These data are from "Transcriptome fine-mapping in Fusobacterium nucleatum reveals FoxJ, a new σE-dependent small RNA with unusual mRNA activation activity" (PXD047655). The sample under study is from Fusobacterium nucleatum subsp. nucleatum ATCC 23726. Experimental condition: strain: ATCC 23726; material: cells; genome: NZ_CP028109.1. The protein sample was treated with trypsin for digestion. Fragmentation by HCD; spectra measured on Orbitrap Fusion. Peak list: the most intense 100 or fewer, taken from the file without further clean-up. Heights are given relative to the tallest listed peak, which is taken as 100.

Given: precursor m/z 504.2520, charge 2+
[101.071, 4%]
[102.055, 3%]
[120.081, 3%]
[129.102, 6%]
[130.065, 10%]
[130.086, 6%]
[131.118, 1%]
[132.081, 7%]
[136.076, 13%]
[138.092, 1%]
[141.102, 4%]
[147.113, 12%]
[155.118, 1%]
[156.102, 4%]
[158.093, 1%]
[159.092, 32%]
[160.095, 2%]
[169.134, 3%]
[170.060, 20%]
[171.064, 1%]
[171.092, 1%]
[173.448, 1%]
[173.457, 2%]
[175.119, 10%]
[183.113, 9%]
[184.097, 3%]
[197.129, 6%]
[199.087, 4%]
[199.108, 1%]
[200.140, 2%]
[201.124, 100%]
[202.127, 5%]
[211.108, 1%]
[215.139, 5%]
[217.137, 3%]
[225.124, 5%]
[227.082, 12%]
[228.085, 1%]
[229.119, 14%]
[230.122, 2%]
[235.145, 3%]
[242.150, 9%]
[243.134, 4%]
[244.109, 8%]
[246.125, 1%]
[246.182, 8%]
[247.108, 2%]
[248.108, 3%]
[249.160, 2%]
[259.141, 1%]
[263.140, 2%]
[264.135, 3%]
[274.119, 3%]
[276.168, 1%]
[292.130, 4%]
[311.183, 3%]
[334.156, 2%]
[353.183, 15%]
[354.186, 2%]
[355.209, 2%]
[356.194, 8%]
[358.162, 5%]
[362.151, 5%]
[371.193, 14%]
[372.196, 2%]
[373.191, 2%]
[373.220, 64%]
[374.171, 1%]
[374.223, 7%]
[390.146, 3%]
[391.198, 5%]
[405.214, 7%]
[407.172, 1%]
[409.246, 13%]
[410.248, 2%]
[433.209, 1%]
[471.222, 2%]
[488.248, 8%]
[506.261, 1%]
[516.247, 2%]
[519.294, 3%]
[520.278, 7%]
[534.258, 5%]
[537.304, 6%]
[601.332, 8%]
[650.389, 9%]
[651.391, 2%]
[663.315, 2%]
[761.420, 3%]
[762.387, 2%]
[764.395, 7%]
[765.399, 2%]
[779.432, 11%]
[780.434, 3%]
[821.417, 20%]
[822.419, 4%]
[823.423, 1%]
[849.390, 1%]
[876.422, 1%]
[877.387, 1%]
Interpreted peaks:
175.119: y1
276.168: y2
373.220: y3
488.248: y4
601.332: y5
764.395: y6
821.417: y7
244.109: b2
407.172: b3
158.093: y1-NH3
259.141: y2-NH3
355.209: y3-H2O
356.194: y3-NH3
471.222: y4-NH3
136.076: immonium Y
159.092: immonium W
160.095: immonium W isotope
374.223: y3 isotope
765.399: y6 isotope
822.419: y7 isotope
823.423: y7 2nd isotope
Hits:
#1 WGYIDPTR [99%]
Elemental formula: C47H66N12O13 | Precursor mass error: +2.2 ppm | Matched intensity: 31% | Bond coverage: 7 of 7 | From protein: NMT1/THI5-like protein (HMPREF0397_0386, D5RB01) | Measured neutral mass: 1006.489 Da